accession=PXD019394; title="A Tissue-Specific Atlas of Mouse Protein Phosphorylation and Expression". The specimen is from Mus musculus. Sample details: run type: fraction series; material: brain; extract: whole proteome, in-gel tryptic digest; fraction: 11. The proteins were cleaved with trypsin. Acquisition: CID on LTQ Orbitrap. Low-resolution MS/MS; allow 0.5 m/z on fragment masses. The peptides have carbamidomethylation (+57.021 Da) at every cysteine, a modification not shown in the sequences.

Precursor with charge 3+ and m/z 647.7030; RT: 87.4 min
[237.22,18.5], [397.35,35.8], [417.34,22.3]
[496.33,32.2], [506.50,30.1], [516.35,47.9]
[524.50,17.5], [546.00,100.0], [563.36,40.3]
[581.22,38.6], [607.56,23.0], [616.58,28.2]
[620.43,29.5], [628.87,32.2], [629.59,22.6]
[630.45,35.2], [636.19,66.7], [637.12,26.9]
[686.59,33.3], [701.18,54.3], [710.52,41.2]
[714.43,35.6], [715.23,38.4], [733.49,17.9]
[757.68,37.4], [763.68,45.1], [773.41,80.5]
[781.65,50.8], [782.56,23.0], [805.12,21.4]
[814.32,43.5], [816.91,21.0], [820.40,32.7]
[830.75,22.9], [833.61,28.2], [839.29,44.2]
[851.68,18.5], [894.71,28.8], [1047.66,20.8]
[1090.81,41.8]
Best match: TYASLTTLPVLATIVSYK (prob. 90%)
Molecular formula: C91H149N19O27 | Calculated monoisotopic mass: 1940.0870 Da | Precursor mass error: +0.1 ppm | Intensity explained: 51% | Bonds covered: 8 of 17 | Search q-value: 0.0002 | From protein: Complex I assembly factor TMEM126B, mitochondrial (Tmem126b, Q9D1R1) | Protein's organism: Mus musculus | Neutral mass: 1940.087 Da
What each peak is: 397.35 is y3, 496.33 is y4, 710.52 is y6, 781.65 is y7, 894.71 is y8, 1090.81 is y10, 546.00 is y10²⁺, 839.29 is y16²⁺, 851.68 is b8, 1047.66 is b10, 524.50 is b10²⁺, 581.22 is b11²⁺, 616.58 is b12²⁺, 773.41 is b15²⁺, 816.91 is b16²⁺, 620.43 is b6-NH3, 833.61 is b8-H2O, 607.56 is b12-H2O²⁺, 237.22 is a2, 782.56 is y7 isotope